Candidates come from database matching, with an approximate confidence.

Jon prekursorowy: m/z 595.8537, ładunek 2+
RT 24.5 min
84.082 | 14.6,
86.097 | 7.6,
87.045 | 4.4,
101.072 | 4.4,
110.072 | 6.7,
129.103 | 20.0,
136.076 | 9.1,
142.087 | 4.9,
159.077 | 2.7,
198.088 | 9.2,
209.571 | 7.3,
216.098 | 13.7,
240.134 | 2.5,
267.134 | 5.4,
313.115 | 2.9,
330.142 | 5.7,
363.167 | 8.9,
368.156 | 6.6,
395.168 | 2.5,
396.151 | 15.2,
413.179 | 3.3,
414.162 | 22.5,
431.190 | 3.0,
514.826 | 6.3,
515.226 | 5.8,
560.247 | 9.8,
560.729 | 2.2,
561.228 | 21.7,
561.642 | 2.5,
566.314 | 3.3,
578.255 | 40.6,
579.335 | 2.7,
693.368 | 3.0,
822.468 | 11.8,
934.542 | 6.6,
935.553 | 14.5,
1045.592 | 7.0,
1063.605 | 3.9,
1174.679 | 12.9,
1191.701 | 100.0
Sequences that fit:
* KQIKQLRNY (confidence 0.90)
PTMs: none | Formula: C53H91N17O14 | Monoisotopic mass: 1189.6931 Da | Error: -0.2 ppm | Cleavages seen: 2 of 8 | Precursor neutral mass: 1189.693 Da | Residues the ladder does not order: K1-Q2, I3-K4, Q5-Y9
Peak identities:
m/z 84.082: immonium K-NH3
m/z 136.076: immonium Y
m/z 86.097: immonium L/I
m/z 1045.592: y8-NH3
m/z 934.542: y7
m/z 101.072: immonium Q
m/z 693.368: y5
m/z 240.134: b2-NH3

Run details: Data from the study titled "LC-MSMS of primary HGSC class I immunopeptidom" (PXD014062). Species: Homo sapiens. Experimental condition: material: ovarian tumor tissue; clinical group: high-grade serous ovarian carcinoma; extract: MHC class I immunoprecipitated peptides (W6/32). Which protease was used? None; the peptides were measured undigested. MS/MS acquired on Q Exactive HF.